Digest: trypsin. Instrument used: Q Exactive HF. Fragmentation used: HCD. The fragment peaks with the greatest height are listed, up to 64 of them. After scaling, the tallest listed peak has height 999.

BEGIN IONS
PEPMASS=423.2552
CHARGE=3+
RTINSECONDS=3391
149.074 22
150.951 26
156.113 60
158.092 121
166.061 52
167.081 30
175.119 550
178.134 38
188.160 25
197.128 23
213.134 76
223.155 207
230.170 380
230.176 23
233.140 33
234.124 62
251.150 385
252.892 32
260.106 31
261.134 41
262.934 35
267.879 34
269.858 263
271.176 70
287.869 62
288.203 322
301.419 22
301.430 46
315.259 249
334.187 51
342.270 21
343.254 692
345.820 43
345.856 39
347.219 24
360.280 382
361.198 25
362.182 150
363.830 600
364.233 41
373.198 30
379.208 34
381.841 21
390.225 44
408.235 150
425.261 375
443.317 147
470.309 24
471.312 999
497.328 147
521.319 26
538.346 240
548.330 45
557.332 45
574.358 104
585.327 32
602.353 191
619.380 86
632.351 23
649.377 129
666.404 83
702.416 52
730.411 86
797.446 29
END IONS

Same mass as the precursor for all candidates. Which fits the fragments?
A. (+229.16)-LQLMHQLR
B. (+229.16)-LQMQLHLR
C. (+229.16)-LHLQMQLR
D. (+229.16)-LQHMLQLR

Answer: B
The counts of b and y ions that match are 5 for A, 11 for B, 3 for C and 5 for D.

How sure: 99%
Peak identities: 175.12 = y1 | 288.20 = y2 | 425.26 = y3 | 213.13 = y3++ | 538.35 = y4 | 666.40 = y5 | 797.45 = y6 | 343.25 = b1 | 471.31 = b2 | 602.35 = b3 | 730.41 = b4 | 158.09 = y1-NH3 | 271.18 = y2-NH3 | 408.24 = y3-NH3 | 521.32 = y4-NH3 | 649.38 = y5-NH3 | 585.33 = b3-NH3 | 315.26 = a1 | 443.32 = a2 | 574.36 = a3 | 702.42 = a4 | 223.16 = int LH-CO | 251.15 = int LH | 260.11 = int QM | 364.23 = int LHL | 379.21 = int QLH | 230.17 = tag ion